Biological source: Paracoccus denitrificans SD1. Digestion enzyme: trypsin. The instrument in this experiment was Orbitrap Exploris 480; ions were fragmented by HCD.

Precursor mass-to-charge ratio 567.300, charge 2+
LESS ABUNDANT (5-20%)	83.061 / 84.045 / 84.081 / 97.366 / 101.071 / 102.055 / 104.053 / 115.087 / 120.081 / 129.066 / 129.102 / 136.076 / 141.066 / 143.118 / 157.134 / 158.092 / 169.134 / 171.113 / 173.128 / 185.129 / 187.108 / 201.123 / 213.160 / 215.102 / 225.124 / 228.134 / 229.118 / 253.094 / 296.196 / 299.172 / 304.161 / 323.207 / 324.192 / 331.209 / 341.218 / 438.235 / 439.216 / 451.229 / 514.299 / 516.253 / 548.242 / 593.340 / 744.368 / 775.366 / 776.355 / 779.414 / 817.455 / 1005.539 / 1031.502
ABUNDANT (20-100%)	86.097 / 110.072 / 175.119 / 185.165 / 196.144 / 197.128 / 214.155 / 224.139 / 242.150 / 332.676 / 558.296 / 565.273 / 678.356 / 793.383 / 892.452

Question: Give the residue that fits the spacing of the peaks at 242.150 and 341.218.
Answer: Observed difference: 99.068. Matching residue: valine (V). Residue mass: 99.068.

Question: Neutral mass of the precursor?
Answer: Mass (neutral) 1132.585 Da, computed as (m/z − 1.00728) × 2.

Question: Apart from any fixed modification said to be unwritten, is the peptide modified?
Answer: No reportable modification.

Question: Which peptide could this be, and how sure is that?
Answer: QLVDLNFER
Confidence in the match: secure

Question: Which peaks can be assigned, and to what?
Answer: {"E-H2O immonium": 84.045, "L/I immonium": 86.097, "a(1)": 101.071, "E immonium": 102.055, "F immonium": 120.081, "y(1)-NH3": 158.092, "y(1)": 175.119, "int(LV-CO)": 185.165, "int(VD-CO)": 187.108, "int(DL-CO)": 201.123, "int(LV)": 213.160, "a(2)": 214.155, "int(VD)": 215.102, "b(2)-H2O": 224.139, "b(2)-NH3": 225.124, "int(LN)": 228.134, "int(DL)": 229.118, "b(2)": 242.150, "y(2)": 304.161, "b(3)-H2O": 323.207, "b(3)-NH3": 324.192, "b(3)": 341.218, "b(4)-H2O": 438.235, "b(4)-NH3": 439.216, "y(3)": 451.229, "y(4)-NH3": 548.242, "prec-H2O^2": 558.296, "y(4)": 565.273, "y(5)": 678.356, "y(6)-H2O": 775.366, "y(6)-NH3": 776.355, "y(6)": 793.383, "y(7)": 892.452, "y(8)": 1005.539}